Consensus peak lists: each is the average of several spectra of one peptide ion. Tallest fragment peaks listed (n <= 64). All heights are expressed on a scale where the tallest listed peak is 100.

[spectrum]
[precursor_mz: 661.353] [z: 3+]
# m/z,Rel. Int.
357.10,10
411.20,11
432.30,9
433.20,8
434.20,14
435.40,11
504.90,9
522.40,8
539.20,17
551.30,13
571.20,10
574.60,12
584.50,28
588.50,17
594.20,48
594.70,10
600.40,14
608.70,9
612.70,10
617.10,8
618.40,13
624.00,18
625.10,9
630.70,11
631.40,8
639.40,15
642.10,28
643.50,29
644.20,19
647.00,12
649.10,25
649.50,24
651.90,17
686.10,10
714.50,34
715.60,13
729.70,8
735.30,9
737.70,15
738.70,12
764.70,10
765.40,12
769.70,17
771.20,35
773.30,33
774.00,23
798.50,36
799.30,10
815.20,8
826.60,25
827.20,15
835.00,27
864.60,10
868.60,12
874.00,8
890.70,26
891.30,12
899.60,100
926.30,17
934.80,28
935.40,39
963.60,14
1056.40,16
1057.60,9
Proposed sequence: LAEQLMEKIKNLC[Carbamidomethyl]YTK
Confidence in the match: 99%
Matched intensity: 31%
Species: Gallus gallus
Stretches of unproven order: K8-I9, N11-L12, Y14-K16
Peaks accounted for:
411.20 → y3
571.20 → y4
798.50 → y6
926.30 → y7
714.50 → y11(2+)
771.20 → y12(2+)
835.00 → y13(2+)
899.60 → y14(2+)
935.40 → y15(2+)
686.10 → b6
815.20 → b7
1056.40 → b9
1057.60 → b9 iso1

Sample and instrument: The sample derives from Gallus gallus. The technique used to fragment the peptides was CID. Fragments were measured at unit resolution, so match them within 0.5 m/z.